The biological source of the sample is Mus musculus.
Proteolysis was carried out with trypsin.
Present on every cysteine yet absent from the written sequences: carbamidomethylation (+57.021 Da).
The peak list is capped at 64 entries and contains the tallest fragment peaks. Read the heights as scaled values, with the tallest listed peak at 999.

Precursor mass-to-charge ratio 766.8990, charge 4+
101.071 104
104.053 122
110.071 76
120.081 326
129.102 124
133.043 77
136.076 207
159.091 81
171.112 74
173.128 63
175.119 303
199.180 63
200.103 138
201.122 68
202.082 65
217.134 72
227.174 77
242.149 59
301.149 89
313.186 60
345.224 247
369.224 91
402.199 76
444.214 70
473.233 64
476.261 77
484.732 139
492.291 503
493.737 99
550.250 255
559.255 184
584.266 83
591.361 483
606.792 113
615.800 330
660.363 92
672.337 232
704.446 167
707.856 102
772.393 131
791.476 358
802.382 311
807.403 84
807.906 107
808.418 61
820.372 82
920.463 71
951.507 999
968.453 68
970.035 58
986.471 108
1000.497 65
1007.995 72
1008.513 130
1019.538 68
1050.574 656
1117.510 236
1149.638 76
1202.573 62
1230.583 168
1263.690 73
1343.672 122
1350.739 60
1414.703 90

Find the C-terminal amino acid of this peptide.
Arginine, written R.

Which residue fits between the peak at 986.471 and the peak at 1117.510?
Subtraction gives 131.039, which matches the residue mass of methionine (M) (131.040).

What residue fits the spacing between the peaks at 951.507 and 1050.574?
Delta = 99.067; match: valine (V) (residue mass 99.068).

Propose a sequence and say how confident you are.
TEGRPFNPSMLLAQATSNVVCSLVFGIR
Confidence: very high, 99%

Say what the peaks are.
101.071 immonium Q; 104.053 immonium M; 120.081 immonium F; 133.043 immonium C(cam); 171.112 internal-GI; 173.128 internal-SL-CO; 175.119 y1; 199.180 internal-LL-CO; 200.103 internal-AQ; 201.122 internal-SL; 202.082 internal-SN; 227.174 internal-LL; 301.149 internal-QAT; 313.186 internal-LAQ; 345.224 y3; 402.199 internal-TSNV; 444.214 b4; 476.261 y8(2+); 484.732 b9-H2O(2+); 492.291 y4; 493.737 b9(2+); 550.250 b10-H2O(2+); 559.255 b10(2+); 591.361 y5; 606.792 b11-H2O(2+); 615.800 b11(2+); 672.337 b12(2+); 704.446 y6; 707.856 b13(2+); 791.476 y7; 802.382 b7; 807.403 b15(2+); 807.906 b15(2+) iso1; 951.507 y8; 968.453 b9-H2O; 986.471 b9; 1007.995 b19(2+); 1050.574 y9; 1117.510 b10; 1149.638 y10; 1230.583 b11; 1263.690 y11; 1343.672 b12; 1350.739 y12; 1414.703 b13

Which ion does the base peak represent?
m/z 951.507 corresponds to y8, i.e. the last 8 residues (CSLVFGIR), charge 1+.

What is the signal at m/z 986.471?
Ion b9 is the peak at m/z 986.471: the first 9 residues (TEGRPFNPS), charge 1+.